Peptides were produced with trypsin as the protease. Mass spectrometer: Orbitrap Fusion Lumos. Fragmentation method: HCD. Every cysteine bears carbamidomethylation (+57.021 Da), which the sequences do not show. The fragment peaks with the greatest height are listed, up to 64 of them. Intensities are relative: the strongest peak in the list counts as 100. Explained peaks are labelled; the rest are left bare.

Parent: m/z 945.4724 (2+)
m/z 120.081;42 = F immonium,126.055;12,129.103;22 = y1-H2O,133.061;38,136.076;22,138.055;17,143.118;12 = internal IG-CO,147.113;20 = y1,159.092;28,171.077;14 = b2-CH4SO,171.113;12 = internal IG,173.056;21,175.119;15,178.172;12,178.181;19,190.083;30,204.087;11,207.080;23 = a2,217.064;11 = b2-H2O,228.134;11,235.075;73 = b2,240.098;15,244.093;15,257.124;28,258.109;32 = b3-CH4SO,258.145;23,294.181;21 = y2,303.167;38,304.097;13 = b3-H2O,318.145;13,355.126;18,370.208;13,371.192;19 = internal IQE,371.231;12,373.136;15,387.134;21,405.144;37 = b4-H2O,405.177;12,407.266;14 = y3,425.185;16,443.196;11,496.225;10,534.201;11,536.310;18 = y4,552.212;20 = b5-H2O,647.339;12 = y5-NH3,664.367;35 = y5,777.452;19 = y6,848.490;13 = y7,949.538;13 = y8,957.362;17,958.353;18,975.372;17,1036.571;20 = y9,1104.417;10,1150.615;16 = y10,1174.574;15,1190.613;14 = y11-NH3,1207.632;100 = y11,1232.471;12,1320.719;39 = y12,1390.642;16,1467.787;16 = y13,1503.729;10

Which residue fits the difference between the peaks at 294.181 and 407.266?
That is a gap of 113.085, so it matches leucine or isoleucine (L/I) (residue mass 113.084).

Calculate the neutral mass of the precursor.
1888.930 Da, obtained as 2 × (m/z − 1.00728).

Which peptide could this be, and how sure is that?
- M(+15.99)SSTFIGNSTAIQELFK (confidence 99%)

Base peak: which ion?
The peak at m/z 1207.632 is assigned to y11, which represents the last 11 residues (GNSTAIQELFK), charge 1+.